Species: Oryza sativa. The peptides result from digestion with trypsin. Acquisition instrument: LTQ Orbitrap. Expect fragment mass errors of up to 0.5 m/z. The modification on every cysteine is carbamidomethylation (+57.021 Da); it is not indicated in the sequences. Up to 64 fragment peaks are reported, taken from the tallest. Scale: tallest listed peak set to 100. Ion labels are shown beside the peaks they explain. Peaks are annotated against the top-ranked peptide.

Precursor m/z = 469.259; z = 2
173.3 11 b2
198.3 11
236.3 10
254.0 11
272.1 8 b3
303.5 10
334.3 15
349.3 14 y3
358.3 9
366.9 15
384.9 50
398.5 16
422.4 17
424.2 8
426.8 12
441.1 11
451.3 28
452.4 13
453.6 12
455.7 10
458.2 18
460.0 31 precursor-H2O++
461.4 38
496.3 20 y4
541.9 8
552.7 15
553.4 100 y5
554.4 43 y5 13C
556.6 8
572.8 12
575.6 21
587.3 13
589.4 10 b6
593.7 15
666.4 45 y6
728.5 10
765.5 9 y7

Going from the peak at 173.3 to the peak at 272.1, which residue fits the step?
The observed gap, 98.8, agrees with the residue mass of valine (V), 99.1.

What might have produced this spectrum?
1) ATVIGFSSR, 99%

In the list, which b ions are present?
b2, b3 and b6.